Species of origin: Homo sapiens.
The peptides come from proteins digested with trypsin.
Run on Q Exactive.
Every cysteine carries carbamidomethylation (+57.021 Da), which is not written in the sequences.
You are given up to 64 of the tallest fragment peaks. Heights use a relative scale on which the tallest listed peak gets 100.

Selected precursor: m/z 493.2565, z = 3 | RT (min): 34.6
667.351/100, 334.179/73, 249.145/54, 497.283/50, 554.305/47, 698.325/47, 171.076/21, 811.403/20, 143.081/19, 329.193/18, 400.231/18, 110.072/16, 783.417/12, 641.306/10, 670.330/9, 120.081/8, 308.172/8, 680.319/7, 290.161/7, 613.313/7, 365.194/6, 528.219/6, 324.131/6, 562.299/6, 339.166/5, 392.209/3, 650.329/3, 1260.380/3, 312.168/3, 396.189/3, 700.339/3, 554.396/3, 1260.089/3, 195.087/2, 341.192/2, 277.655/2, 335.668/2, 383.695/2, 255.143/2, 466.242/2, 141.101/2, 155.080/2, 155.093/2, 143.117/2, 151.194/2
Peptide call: GLHGEFGLP(+15.99)GPAGPR
Estimated probability: 0.90
Mods: oxidation on P9; Molecular formula: C66H100N20O19; Calculated mass: 1476.7474 Da; Explained intensity: 93%; Bond coverage: 9 of 14; Source protein: Collagen alpha-2(I) chain (COL1A2, P08123)
Ions assigned: 110.072 immonium H, 120.081 immonium F, 143.081 internal P(+15.99)G-CO, 143.117 a2, 155.080 internal GP, 171.076 internal P(+15.99)G, 195.087 internal HG, 249.145 y5^2+, 255.143 y2-NH3, 277.655 y6^2+, 290.161 b3-H2O, 308.172 b3, 312.168 y3-NH3, 324.131 internal HGE, 329.193 y3, 334.179 y7^2+, 339.166 internal P(+15.99)GPA, 365.194 b4, 396.189 internal P(+15.99)GPAG, 400.231 y4, 497.283 y5, 554.305 y6, 641.306 b6, 650.329 y7-NH3, 667.351 y7, 670.330 a7, 680.319 b7-H2O, 698.325 b7, 783.417 a8, 811.403 b8